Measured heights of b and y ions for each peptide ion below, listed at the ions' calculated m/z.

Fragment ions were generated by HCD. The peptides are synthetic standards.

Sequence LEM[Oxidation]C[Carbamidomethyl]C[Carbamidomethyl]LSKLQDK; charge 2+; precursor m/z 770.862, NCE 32
147.1128:320 [y1]
243.1339:500 [b2]
262.1397:749 [y2]
390.1693:120 [b3]
390.1983:290 [y3]
496.2657:80 [y8++]
503.2824:509 [y4]
576.2810:250 [y9++]
631.3774:250 [y5]
649.7987:999 [y10++]
710.2307:90 [b5]
714.3200:330 [y11++]
718.4094:769 [y6]
823.3147:110 [b6]
831.4935:370 [y7]
991.5241:549 [y8]
1038.4417:90 [b8]
1151.5547:809 [y9]
1279.5844:110 [b10]
1298.5901:220 [y10]
1394.6113:80 [b11]

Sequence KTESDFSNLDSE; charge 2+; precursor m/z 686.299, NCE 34
148.0604:769 [y1]
230.1499:50 [b2]
235.0925:999 [y2]
350.1194:90 [y3]
359.1925:90 [b3]
398.1796:20 [b7++]
446.2245:50 [b4]
463.2035:20 [y4]
511.7431:20 [b9++]
561.2515:300 [b5]
577.2464:40 [y5]
708.3199:230 [b6]
795.3519:130 [b7]
909.3948:360 [b8]
1022.4789:90 [b9]
1137.5059:160 [b10]
1224.5378:10 [b11]

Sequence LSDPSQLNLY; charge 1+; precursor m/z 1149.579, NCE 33
295.1652:62 [y2]
316.1503:203 [b3]
409.2082:125 [y3]
500.2351:125 [b5]
628.2937:999 [b6]
741.3777:905 [b7]
834.4356:390 [y7]
855.4207:546 [b8]
968.5048:343 [b9]

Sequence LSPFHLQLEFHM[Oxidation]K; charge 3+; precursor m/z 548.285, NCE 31
147.1128:60 [y1]
201.1234:689 [b2]
216.1072:10 [y3++]
289.6414:60 [y4++]
294.1482:350 [y2]
298.1761:80 [b3]
410.7047:30 [y6++]
412.2267:20 [b7++]
431.2071:200 [y3]
474.7340:20 [y7++]
531.2761:60 [y8++]
578.2755:320 [y4]
582.3035:80 [b5]
599.8055:659 [y9++]
673.3397:270 [y10++]
707.3181:200 [y5]
721.8661:999 [y11++]
765.3821:370 [y12++]
820.4022:210 [y6]
823.4461:50 [b7]
948.4608:150 [y7]
1061.5448:200 [y8]
1198.6038:70 [y9]
1345.6721:10 [y10]

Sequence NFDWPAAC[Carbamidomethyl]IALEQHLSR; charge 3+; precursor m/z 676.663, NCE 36
175.1190:140 [y1]
256.6506:20 [y4++]
262.1186:699 [b2]
262.1510:200 [y2]
375.2350:250 [y3]
377.1456:519 [b3]
441.7432:30 [y7++]
477.2618:50 [y8++]
512.2939:230 [y4]
533.8038:40 [y9++]
563.2249:40 [b4]
613.8192:60 [y10++]
640.3525:360 [y5]
649.3377:90 [y11++]
684.8563:40 [y12++]
733.3826:210 [y13++]
769.3951:400 [y6]
826.4223:40 [y14++]
882.4792:470 [y7]
953.5163:999 [y8]
1066.6003:360 [y9]
1226.6310:350 [y10]
1297.6681:270 [y11]
1368.7052:170 [y12]
1465.7581:110 [y13]

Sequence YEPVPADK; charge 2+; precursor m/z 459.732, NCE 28
147.1128:20 [y1]
262.1397:40 [y2]
293.1132:400 [b2]
313.6790:370 [y6++]
333.1768:10 [y3]
430.2296:889 [y4]
529.2980:40 [y5]
626.3508:999 [y6]
755.3934:20 [y7]

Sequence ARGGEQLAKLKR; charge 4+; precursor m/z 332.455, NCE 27
175.1190:395 [y1]
208.6526:62 [y3++]
228.1455:148 [b2]
236.1192:160 [b5++]
272.7001:321 [y4++]
285.1670:62 [b3]
300.1484:62 [b6++]
303.2139:308 [y2]
308.2187:999 [y5++]
342.1884:999 [b4]
364.7607:863 [y6++]
416.2980:839 [y3]
428.7900:99 [y7++]
471.2310:579 [b5]
544.3929:407 [y4]
599.2896:160 [b6]
615.4301:345 [y5]

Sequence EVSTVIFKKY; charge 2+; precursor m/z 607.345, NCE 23
182.0812:170 [y1]
229.1183:490 [b2]
310.1761:360 [y2]
316.1503:80 [b3]
399.2496:20 [y6++]
417.1980:90 [b4]
438.2711:180 [y3]
449.7735:50 [y7++]
493.2895:769 [y8++]
516.2664:200 [b5]
516.8080:250 [b9++]
542.8237:240 [y9++]
585.3395:470 [y4]
629.3505:120 [b6]
698.4236:729 [y5]
776.4189:60 [b7]
797.4920:270 [y6]
898.5397:230 [y7]
904.5139:80 [b8]
985.5717:999 [y8]
1032.6088:90 [b9]
1084.6401:20 [y9]

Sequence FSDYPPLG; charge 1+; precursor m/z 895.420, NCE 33
189.1234:10 [y2]
235.1077:10 [b2]
286.1761:210 [y3]
350.1347:80 [b3]
383.2289:999 [y4]
546.2922:10 [y5]
610.2507:20 [b5]

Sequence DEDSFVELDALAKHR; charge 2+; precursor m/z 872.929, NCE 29
175.1190:240 [y1]
245.0768:300 [b2]
312.1779:340 [y2]
360.1038:300 [b3]
440.2728:200 [y3]
447.1358:340 [b4]
462.2747:40 [y8++]
511.3099:300 [y4]
526.7960:80 [y9++]
576.3302:160 [y10++]
594.2042:210 [b5]
624.3940:160 [y5]
649.8644:140 [y11++]
693.2726:130 [b6]
693.3804:240 [y12++]
695.4311:529 [y6]
750.8939:160 [y13++]
810.4581:549 [y7]
815.4152:110 [y14++]
822.3152:90 [b7]
923.5421:549 [y8]
935.3993:30 [b8]
1050.4263:30 [b9]
1052.5847:999 [y9]
1121.4634:30 [b10]
1151.6531:599 [y10]
1298.7216:140 [y11]
1385.7535:50 [y12]
1500.7805:30 [y13]

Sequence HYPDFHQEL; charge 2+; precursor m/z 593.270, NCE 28
132.1019:50 [y1]
301.1295:999 [b2]
389.2031:40 [y3]
399.1719:80 [b6++]
463.2012:260 [b7++]
513.2092:110 [b4]
526.2620:90 [y4]
527.7225:280 [b8++]
660.2776:80 [b5]
673.3304:140 [y5]
788.3574:40 [y6]
797.3365:160 [b6]
885.4101:869 [y7]
1048.4734:200 [y8]